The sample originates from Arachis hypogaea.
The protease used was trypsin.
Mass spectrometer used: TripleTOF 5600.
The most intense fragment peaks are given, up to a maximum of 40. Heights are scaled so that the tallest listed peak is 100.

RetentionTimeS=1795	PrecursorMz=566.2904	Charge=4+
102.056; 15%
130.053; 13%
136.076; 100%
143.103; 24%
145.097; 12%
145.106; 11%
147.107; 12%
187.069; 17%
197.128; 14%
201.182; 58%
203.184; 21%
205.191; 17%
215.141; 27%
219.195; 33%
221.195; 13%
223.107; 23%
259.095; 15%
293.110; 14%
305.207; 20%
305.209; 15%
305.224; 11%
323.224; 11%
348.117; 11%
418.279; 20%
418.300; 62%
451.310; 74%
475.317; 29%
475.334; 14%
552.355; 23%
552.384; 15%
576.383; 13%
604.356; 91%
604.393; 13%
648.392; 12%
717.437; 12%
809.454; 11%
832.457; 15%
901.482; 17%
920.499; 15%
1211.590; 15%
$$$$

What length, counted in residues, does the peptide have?
Number of residues: 15.

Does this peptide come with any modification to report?
Yes. To be listed: an iTRAQ 8-plex tag on the N-terminus and an iTRAQ 8-plex tag on K15.

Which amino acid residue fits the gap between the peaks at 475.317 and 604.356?
The separation is 129.039, consistent with glutamate (E) at residue mass 129.043.

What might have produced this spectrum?
(itraq8)-LGELDSYEIEGAETK(itraq8)
Est. probability: 99%

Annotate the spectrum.
| m/z | ion |
|---|---|
| 136.08 | immonium Y |
| 604.36 | b3 |
| 451.31 | y1 |
| 418.30 | b1 |
| 475.32 | b2 |
| 552.36 | y2 |
| 305.21 | tag ion |
| 187.07 | internal GE |
| 901.48 | b6-H2O |
| 832.46 | b5 |
| 920.50 | y6-H2O |
| 1211.59 | b8 |
| 293.11 | internal YE |
| 717.44 | b4 |
| 809.45 | y5 |